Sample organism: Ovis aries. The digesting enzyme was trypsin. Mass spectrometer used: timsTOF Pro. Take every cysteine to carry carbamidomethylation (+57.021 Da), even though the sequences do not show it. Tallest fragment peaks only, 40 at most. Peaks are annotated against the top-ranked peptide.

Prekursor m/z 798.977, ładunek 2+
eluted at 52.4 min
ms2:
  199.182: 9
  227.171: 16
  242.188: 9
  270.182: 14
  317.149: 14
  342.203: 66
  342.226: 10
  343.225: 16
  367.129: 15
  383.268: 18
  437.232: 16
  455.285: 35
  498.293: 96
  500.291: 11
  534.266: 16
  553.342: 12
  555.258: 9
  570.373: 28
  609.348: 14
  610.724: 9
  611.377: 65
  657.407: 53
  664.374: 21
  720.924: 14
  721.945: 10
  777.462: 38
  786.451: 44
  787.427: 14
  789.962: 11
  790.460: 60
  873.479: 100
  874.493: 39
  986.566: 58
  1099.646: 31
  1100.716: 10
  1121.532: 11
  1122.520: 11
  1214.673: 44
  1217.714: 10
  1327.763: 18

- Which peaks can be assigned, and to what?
  242.188 (a2) | 270.182 (b2) | 342.203 (internal-ILD) | 342.226 (y3-H2O) | 383.268 (b3) | 455.285 (internal-ILDL) | 498.293 (b4) | 553.342 (y5-NH3) | 570.373 (y5) | 611.377 (b5) | 657.407 (y6) | 664.374 (y12++) | 720.924 (y13++) | 786.451 (y7) | 789.962 (precursor-H2O++) | 790.460 (precursor-NH3++) | 873.479 (y8) | 986.566 (y9) | 1099.646 (y10) | 1214.673 (y11) | 1327.763 (y12)

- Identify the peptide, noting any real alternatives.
  #1 (+43.01)-IILDLISESPIKGR (prob. 85%)

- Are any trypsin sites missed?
  1 skipped, after K12.

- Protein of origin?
  Heteroous nuclear ribonucleoprotein K (HNRNPK, A0AC11AZH3), residues 208 to 221 (other genes whose proteins hold it: 10).